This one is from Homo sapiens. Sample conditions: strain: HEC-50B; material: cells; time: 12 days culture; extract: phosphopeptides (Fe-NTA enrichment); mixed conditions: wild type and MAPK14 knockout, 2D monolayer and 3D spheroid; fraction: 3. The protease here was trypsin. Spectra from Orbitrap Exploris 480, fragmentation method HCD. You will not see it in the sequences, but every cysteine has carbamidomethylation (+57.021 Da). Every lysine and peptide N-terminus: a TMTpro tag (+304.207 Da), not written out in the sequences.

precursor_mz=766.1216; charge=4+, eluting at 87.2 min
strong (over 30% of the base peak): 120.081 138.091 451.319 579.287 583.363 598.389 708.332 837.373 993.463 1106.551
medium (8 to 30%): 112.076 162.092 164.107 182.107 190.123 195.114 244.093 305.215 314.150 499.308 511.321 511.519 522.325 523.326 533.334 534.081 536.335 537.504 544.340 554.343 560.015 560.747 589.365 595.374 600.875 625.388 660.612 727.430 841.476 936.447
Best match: NCEEVGLFNELAS(ph)PFENEFK
Estimated confidence: 99%
PTMs: phosphorylation on S13
Molecular formula: C121[13C]14H204N27[15N]4O45PS
Theoretical neutral mass: 3060.4437 Da
Precursor error: +4.4 ppm
Intensity explained: 52%
Bonds covered: 10 of 19
Source protein: Cyclic AMP-dependent transcription factor ATF-2 (ATF2, P15336)
Location: 78-97
Protein's organism: Homo sapiens
Measured neutral mass: 3060.457 Da
Order not shown by the fragments: N1-C2, F8-E16
Labelled peaks: 120.081 is imm F, 244.093 is NE internal, 305.215 is tag ion, 451.319 is y1, 579.287 is b2, 598.389 is y2, 708.332 is b3, 727.430 is y3, 837.373 is b4, 841.476 is y4, 936.447 is b5, 993.463 is b6, 1106.551 is b7